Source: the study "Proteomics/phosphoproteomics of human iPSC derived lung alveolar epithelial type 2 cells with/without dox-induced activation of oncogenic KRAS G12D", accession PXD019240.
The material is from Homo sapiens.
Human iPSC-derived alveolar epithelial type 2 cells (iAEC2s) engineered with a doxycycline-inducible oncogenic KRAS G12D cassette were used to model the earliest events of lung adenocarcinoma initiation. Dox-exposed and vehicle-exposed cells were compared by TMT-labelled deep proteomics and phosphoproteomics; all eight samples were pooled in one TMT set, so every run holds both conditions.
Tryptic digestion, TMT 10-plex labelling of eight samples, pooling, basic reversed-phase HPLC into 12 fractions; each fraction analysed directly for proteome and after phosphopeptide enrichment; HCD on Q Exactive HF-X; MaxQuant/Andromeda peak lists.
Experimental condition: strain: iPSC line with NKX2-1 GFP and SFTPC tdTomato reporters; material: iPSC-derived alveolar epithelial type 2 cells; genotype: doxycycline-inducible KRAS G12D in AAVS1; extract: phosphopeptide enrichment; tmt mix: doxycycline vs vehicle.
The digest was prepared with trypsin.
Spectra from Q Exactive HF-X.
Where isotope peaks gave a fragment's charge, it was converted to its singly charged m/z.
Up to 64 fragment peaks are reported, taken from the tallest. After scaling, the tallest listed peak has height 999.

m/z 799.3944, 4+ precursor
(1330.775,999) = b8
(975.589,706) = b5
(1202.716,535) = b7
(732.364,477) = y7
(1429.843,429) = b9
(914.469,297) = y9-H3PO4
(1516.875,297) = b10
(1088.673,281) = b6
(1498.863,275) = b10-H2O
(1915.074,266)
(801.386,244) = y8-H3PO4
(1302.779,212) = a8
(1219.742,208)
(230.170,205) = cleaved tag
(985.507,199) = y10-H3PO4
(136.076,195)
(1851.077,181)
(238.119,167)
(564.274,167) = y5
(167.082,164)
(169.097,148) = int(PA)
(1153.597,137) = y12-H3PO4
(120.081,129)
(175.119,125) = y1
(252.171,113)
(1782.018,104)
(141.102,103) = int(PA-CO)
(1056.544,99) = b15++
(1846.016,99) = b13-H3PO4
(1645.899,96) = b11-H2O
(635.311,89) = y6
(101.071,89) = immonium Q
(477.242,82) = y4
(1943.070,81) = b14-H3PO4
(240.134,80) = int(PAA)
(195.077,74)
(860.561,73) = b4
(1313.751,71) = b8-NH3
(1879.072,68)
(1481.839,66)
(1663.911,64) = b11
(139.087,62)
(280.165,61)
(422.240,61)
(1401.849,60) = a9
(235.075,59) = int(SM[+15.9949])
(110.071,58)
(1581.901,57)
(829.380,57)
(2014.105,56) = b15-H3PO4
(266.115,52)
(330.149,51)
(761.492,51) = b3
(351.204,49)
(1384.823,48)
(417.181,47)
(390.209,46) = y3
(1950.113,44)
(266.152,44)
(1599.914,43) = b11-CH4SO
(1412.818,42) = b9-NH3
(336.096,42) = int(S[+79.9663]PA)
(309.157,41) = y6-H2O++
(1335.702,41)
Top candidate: [+229.1629]-K[+229.1629]SSVDLNQVSM[+15.9949]LS[+79.9663]PAALS[+79.9663]PASSSQR
Reliability: firm
Modified residues: a TMT 6/10/11-plex tag on the N-terminus, a TMT 6/10/11-plex tag on K1, oxidation on M11, phosphorylation on S13 and phosphorylation on S18 | Calculated mass: 3193.5497 Da | Matched intensity: 74% | Bonds covered: 16 of 24 | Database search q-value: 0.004 | Measured neutral mass: 3193.548 Da